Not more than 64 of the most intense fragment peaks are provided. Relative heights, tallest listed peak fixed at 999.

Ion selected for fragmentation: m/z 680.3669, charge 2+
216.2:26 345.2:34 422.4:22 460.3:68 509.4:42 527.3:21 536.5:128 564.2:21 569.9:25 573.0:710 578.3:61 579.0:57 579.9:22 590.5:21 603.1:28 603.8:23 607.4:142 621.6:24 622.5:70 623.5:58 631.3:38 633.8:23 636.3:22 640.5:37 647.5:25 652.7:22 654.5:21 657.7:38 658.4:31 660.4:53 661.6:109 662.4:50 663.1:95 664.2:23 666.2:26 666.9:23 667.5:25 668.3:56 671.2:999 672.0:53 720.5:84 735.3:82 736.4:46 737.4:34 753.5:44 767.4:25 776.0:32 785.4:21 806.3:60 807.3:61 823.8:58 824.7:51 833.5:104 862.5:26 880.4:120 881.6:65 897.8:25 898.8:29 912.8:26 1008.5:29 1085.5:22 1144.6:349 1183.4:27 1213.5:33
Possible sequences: {"NTPDVLIANFQK": "confident"}
Formula: C61H98N16O19
Calculated mass: 1358.7194 Da
Matched intensity: 60%
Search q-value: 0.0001
Neutral mass: 1358.719 Da
Order taken from the database: N1-T2, P3-V5, Q11-K12
Peak assignments: 422.4 y3; 536.5 y4; 607.4 y5; 720.5 y6; 833.5 y7; 1144.6 y10; 573.0 y10++; 216.2 b2; 527.3 b5; 640.5 b6; 753.5 b7; 1085.5 b10; 509.4 b5-H2O; 622.5 b6-H2O; 735.3 b7-H2O; 671.2 parent-H2O++

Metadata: The study's record names Bathymodiolus thermophilus and Bathymodiolus azoricus. Sample conditions: material: gill tissue. For digestion, trypsin was used. Expect fragment mass errors of up to 0.5 m/z.